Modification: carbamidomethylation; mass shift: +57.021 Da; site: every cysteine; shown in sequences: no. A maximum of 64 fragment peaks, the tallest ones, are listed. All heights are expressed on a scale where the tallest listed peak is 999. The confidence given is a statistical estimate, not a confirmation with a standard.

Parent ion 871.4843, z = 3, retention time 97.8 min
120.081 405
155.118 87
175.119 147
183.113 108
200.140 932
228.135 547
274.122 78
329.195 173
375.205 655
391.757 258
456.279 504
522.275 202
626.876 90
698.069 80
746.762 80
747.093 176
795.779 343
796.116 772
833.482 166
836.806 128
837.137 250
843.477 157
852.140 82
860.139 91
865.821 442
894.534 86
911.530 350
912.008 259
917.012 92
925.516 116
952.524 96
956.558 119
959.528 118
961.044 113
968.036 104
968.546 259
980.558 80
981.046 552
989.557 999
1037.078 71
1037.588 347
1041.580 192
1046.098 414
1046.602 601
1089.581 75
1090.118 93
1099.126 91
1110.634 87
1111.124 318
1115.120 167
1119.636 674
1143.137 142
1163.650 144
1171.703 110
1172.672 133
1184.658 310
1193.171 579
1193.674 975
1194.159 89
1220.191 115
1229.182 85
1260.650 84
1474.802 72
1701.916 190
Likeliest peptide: NLFFIGATNRPELLDEALLRPGR (high)
Backbone bonds with an ion: 11 of 22
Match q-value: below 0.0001
From protein: Cell division protein CDC48CY (CDC48CY, A0A125YX45)
Residues: 622-644
Measured neutral mass: 2611.431 Da
Fragment matches:
ion	m/z
Imm-F	120.081
y1	175.119
a2	200.140
b2	228.135
y3	329.195
b3	375.205
y7^2	391.757
y8^2	456.279
b4	522.275
y11^2	626.876
y21^3	795.779
y21^3 M+1	796.116
precursor-NH3^3	865.821
y8-NH3	894.534
y8	911.530
y16-NH3^2	917.012
y16^2	925.516
y17-NH3^2	952.524
y17^2	961.044
y18-H2O^2	980.558
y18-NH3^2	981.046
y18^2	989.557
y19-H2O^2	1037.078
y19-NH3^2	1037.588
y19^2	1046.098
y19^2 M+1	1046.602
y20-H2O^2	1110.634
y20-NH3^2	1111.124
y20^2	1119.636
y21-NH3^2	1184.658
y21^2	1193.171
y21^2 M+1	1193.674
b15	1701.916

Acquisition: Material from Toxoplasma gondii ME49 was analysed. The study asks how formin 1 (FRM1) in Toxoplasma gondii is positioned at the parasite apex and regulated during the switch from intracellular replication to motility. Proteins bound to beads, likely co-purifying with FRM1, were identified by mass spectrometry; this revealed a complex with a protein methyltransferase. Experimental condition: strain: ME49; extract: in-gel tryptic digest. Digestion of the proteins employed trypsin. The peptides were measured on Orbitrap Eclipse.